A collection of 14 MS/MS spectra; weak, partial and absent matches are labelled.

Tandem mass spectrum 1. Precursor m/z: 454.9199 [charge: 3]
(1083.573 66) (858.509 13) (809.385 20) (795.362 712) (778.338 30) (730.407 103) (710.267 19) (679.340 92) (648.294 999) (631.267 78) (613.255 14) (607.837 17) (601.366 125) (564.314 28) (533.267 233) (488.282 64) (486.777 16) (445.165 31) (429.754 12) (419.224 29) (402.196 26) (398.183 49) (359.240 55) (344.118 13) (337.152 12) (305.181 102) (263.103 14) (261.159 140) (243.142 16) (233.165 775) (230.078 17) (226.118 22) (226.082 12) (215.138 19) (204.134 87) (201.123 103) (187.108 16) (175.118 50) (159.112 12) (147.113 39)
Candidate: FLENKEIELAR selected as M+1 99%
Explained intensity: 34%
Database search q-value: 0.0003
Order taken from the database: L9-A10
Peaks accounted for:
- y1, 175.118
- a2, 233.165
- b2, 261.159
- y3, 359.240
- y7 2+, 429.754
- y8 2+, 486.777
- y4, 488.282
- y5, 601.366
- y10 2+, 607.837
- y6, 730.407
- y7, 858.509
- y9-H2O, 1083.573

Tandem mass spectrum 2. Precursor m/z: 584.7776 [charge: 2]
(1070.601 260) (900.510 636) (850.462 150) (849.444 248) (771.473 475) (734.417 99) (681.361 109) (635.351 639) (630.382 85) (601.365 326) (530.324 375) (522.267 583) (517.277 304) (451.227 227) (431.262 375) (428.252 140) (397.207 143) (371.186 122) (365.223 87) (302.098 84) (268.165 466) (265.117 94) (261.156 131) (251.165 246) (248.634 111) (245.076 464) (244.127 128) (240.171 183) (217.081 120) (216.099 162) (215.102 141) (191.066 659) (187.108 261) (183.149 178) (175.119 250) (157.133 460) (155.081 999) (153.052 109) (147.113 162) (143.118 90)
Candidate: DVVHALVDEGD 99%
Precursor error: -0.1 ppm
Explained intensity: 27%
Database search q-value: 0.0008
Order taken from the database: D1-V2, V3-H4, G10-D11
Peaks accounted for:
- a2, 187.108
- y2, 191.066
- b2, 215.102
- y3-H2O, 302.098
- b4, 451.227
- b5, 522.267
- b6, 635.351
- b7, 734.417
- b8, 849.444

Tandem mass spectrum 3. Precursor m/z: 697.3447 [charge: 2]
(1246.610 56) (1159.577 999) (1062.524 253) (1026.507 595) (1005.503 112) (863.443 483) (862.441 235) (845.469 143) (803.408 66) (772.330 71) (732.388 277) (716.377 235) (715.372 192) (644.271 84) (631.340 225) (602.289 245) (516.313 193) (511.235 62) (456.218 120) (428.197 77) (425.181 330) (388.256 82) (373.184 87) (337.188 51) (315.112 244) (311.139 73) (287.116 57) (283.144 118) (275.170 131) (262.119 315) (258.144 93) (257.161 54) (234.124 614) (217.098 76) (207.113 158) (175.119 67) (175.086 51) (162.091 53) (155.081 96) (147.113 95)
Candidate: FSPGC[Carbamidomethyl]LTN[Deamidated]QIQK 95%
Precursor error: +2.9 ppm
Explained intensity: 46%
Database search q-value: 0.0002
Order taken from the database: none
Peaks accounted for:
- y1, 147.113
- PG internal, 155.081
- a2, 207.113
- b2-H2O, 217.098
- y2-H2O, 257.161
- y2-NH3, 258.144
- y2, 275.170
- PGC[Carbamidomethyl] internal, 315.112
- y3, 388.256
- PGC[Carbamidomethyl]L internal, 428.197
- y4, 516.313
- y5, 631.340
- PGC[Carbamidomethyl]LTN[Deamidated] internal, 644.271
- y6, 732.388
- y7, 845.469
- y8, 1005.503
- y9, 1062.524
- y10, 1159.577
- y11, 1246.610

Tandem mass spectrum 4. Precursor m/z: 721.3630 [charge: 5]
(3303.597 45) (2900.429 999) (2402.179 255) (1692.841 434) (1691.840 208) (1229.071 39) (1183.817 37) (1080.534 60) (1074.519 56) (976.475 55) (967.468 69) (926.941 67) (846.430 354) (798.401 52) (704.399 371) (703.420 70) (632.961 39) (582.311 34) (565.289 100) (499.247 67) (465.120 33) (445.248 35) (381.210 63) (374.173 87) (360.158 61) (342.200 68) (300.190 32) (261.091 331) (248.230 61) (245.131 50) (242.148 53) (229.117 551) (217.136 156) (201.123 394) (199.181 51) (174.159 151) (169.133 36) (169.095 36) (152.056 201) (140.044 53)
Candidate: VEIMEVPADSKPGTPVVC[Carbamidomethyl]PPYTHRPDEQLNPK selected as M+2 60%
Peaks accounted for:
- PA internal, 169.095
- a2, 201.123
- IM-CO internal, 217.136
- b2, 229.117
- QL internal, 242.148
- IM internal, 245.131
- ME internal, 261.091
- b3, 342.200
- MEV internal, 360.158
- EIM internal, 374.173
- PADSK internal, 499.247
- b7, 798.401
- y14 2+, 846.430
- y26 3+, 967.468
- y14, 1691.840
- y14 isotope, 1692.841
- y21, 2402.179
- y26, 2900.429

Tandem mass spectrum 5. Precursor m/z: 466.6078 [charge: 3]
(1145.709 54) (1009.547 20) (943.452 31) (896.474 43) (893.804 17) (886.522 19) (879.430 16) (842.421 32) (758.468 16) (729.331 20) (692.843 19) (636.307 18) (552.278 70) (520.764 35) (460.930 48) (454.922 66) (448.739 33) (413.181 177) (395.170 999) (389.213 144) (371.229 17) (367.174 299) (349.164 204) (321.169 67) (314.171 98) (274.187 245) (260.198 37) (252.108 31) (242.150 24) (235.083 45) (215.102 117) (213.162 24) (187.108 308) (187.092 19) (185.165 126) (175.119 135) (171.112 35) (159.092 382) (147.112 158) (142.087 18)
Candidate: NHLRDFLIQIK selected as M+1 85%
Explained intensity: 11%
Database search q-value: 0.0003
Order taken from the database: N1-H2, L3-L7
Peaks accounted for:
- y1, 147.112
- b2-NH3, 235.083
- b2, 252.108
- y2, 260.198
- y3-NH3, 371.229
- b7 2+, 448.739
- b7-NH3, 879.430
- b7, 896.474
- b8, 1009.547
- y9, 1145.709

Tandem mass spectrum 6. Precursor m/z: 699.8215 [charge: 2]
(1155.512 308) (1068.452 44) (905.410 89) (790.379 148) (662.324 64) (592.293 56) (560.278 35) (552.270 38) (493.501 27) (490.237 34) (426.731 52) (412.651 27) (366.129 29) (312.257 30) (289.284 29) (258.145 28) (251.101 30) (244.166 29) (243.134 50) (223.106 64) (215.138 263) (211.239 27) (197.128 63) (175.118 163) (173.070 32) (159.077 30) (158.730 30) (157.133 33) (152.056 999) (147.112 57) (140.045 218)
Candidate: ELSYDQATWER selected as M+1 99%
Explained intensity: 37%
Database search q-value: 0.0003
Order taken from the database: E1-L2, S3-Y4, A7-T8, W9-E10
Peaks accounted for:
- y1, 175.118
- a2, 215.138
- b2, 243.134
- SYD internal, 366.129
- y3, 490.237
- y5, 662.324
- y6, 790.379
- y7, 905.410
- y9, 1155.512

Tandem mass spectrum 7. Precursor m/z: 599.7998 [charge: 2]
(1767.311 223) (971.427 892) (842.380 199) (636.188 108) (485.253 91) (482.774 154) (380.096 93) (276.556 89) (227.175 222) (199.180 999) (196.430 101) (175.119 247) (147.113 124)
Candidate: LLENENYFR selected as M+1 99%
Explained intensity: 75%
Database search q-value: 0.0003
Order taken from the database: N4-N6, Y7-F8
Peaks accounted for:
- y1, 175.119
- a2, 199.180
- b2, 227.175
- y3, 485.253
- y6, 842.380
- y7, 971.427

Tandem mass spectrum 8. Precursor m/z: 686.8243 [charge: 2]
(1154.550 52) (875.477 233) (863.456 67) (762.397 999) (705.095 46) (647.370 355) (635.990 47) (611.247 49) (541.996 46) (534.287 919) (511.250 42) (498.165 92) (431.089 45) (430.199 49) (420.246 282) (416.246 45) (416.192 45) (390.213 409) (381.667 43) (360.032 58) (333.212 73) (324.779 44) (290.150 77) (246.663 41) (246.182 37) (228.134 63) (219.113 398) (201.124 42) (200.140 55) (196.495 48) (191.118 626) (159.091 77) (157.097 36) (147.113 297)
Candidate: FAAGC[Trioxidation]LDINSSVK 90%
Precursor error: +0.0 ppm
Explained intensity: 78%
Order taken from the database: F1-A2, G4-C5
Peaks accounted for:
- y1, 147.113
- a2, 191.118
- IN-CO internal, 200.140
- b2, 219.113
- IN internal, 228.134
- y2, 246.182
- b3, 290.150
- y3, 333.212
- y4, 420.246
- b5, 498.165
- y5, 534.287
- b6, 611.247
- y6, 647.370
- y7, 762.397
- y8, 875.477

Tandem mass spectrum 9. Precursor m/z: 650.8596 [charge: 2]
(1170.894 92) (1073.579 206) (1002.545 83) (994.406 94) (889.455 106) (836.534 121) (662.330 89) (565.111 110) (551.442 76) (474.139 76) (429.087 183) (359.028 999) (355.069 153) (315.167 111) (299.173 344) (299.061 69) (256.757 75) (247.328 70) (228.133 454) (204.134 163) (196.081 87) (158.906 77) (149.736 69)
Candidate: VQAILNIGN[Deamidated]ETK 70%; else VQAILN[Deamidated]IGNETK 10%
Peaks accounted for (first sequence):
- b2, 228.133
- b3, 299.173
- y6, 662.330
- y8, 889.455
- y9, 1002.545
- y10, 1073.579

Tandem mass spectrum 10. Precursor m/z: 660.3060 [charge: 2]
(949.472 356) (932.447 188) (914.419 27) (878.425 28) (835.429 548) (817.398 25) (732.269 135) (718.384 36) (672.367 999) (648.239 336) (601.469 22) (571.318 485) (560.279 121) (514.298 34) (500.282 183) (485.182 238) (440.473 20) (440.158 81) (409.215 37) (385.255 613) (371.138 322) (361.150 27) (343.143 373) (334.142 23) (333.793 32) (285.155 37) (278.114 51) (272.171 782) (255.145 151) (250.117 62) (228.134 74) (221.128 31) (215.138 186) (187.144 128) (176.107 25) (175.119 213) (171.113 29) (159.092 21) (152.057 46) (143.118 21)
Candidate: C[Pyro-carbamidomethyl]GGLNYTADIPR 70%
Peaks accounted for:
- GL-CO internal, 143.118
- GL internal, 171.113
- y1, 175.119
- LN internal, 228.134
- NY-CO internal, 250.117
- y2-NH3, 255.145
- y2, 272.171
- NY internal, 278.114
- GLN internal, 285.155
- a4, 343.143
- b4, 371.138
- y3, 385.255
- y7-H2O 2+, 409.215
- b5, 485.182
- y4, 500.282
- y5, 571.318
- b6, 648.239
- y6, 672.367
- b7-NH3, 732.269
- y7, 835.429
- y8-NH3, 932.447
- y8, 949.472

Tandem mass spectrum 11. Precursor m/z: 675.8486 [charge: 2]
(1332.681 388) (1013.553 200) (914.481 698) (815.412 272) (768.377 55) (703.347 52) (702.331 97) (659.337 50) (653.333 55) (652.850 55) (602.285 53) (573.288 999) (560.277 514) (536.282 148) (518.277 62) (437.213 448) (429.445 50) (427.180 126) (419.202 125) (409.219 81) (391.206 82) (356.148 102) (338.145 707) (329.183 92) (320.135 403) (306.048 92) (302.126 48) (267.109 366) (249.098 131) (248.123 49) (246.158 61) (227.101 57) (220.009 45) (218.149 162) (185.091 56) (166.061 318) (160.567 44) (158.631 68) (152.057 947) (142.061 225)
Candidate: [Formyl]-HTAVVLEPEEAK 90%
Precursor error: -0.0 ppm
Explained intensity: 65%
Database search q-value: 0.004
Order taken from the database: P8-E10, A11-K12
Peaks accounted for:
- b1, 166.061
- y2, 218.149
- EP internal, 227.101
- b2-H2O, 249.098
- b2, 267.109
- b3-H2O, 320.135
- y3-H2O, 329.183
- b3, 338.145
- EPE internal, 356.148
- a4, 409.219
- b4-H2O, 419.202
- PEEA internal, 427.180
- b4, 437.213
- b5-H2O, 518.277
- b5, 536.282
- y5, 573.288
- y6, 702.331
- y7, 815.412
- y8, 914.481
- y9, 1013.553

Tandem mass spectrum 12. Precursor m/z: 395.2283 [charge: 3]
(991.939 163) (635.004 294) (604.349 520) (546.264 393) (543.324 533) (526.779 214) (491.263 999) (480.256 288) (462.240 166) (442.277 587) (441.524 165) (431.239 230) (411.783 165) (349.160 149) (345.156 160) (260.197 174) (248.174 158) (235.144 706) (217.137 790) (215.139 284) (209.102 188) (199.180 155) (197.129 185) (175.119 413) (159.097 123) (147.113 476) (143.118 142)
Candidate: HAASIVIAC[Carbamidomethyl]LK selected as M+1 99%
Explained intensity: 35%
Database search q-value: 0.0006
Order taken from the database: H1-A2, A3-I5, A8-C9
Peaks accounted for:
- y1, 147.113
- b2, 209.102
- y2, 260.197
- IAC[Carbamidomethyl] internal, 345.156
- b4-H2O, 349.160
- b9 2+, 462.240
- b5, 480.256
- y4, 491.263
- y5, 604.349

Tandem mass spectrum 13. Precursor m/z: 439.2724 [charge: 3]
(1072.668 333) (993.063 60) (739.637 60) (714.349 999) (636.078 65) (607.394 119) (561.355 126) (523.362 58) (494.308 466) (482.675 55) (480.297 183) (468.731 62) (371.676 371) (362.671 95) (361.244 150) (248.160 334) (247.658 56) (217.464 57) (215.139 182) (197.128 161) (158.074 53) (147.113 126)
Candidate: ELLRLESLLTK selected as M+1 99%
Explained intensity: 50%
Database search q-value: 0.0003
Order taken from the database: E1-L2, R4-E6, S7-L8
Peaks accounted for:
- y1, 147.113
- a2, 215.139
- b4-H2O 2+, 247.658
- y2, 248.160
- y3, 361.244
- y8 2+, 480.297
- b4-H2O, 494.308
- y5, 561.355
- b5-H2O, 607.394
- y9, 1072.668

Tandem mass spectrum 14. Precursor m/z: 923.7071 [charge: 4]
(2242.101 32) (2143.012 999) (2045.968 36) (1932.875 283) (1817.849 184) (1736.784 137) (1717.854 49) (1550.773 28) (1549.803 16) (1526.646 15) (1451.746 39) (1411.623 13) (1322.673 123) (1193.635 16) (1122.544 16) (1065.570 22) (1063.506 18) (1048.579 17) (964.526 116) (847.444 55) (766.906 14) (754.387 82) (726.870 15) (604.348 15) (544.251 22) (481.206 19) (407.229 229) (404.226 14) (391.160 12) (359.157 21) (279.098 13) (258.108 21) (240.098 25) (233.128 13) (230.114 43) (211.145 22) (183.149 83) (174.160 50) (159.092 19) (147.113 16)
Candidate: VSYGHPLPITQEQVPLN[Deamidated]GWAFESRVYAEDPYK 85%
Precursor error: -0.0 ppm
Explained intensity: 81%
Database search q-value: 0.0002
Order taken from the database: V1-H5, P6-L7, P8-I9, Q13-V14, G18-D29, P30-Y31
Peaks accounted for:
- y1, 147.113
- immonium W, 159.092
- PL-CO internal, 183.149
- PL internal, 211.145
- TQ internal, 230.114
- QE-H2O internal, 240.098
- QE internal, 258.108
- TQE internal, 359.157
- y3, 407.229
- b5, 544.251
- b7, 754.387
- b9, 964.526
- y18-NH3 2+, 1063.506
- b10, 1065.570
- b11, 1193.635
- b12, 1322.673
- b14, 1549.803
- y15, 1817.849
- y16, 1932.875
- y17, 2045.968
- y18, 2143.012

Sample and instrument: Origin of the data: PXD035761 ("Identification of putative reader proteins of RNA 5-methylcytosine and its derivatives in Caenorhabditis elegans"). Source species: Caenorhabditis elegans. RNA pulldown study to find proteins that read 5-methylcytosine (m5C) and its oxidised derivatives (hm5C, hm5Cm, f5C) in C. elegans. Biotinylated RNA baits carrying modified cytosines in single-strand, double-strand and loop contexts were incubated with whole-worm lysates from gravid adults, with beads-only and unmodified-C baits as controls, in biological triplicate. Cleavage enzyme: trypsin. Mass spectrometer: Q Exactive. Fragment peaks have been charge-reduced to 1+ wherever their charge could be determined.